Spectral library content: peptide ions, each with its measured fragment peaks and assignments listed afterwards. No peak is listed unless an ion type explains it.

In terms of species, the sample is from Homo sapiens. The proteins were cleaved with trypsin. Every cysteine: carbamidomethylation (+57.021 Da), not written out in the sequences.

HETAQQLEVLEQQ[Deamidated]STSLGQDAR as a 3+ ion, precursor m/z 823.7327
<peaks>
    175.12 ... 8 (y1)
    230.11 ... 4 (internal-EQ-CO)
    240.10 ... 13 (internal-EQ-H2O)
    243.14 ... 10 (internal-LE)
    246.16 ... 22 (y2)
    258.11 ... 10 (internal-EQ)
    267.11 ... 4 (b2)
    348.16 ... 11 (b6 2+)
    371.19 ... 5 (internal-QLE)
    404.70 ... 12 (b7 2+)
    439.20 ... 4 (b4)
    489.24 ... 5 (y4)
    546.26 ... 42 (y5)
    567.25 ... 7 (b5)
    659.35 ... 25 (y6)
    695.31 ... 38 (b6)
    746.38 ... 35 (y7)
    847.42 ... 22 (y8)
    934.46 ... 51 (y9)
    937.44 ... 100 (b8)
    1036.51 ... 77 (b9)
    1063.50 ... 32 (y10)
    1149.60 ... 22 (b10)
    1191.57 ... 15 (y11)
    1278.63 ... 21 (b11)
    1320.60 ... 21 (y12)
    1433.68 ... 10 (y13)
</peaks>
Confidence: high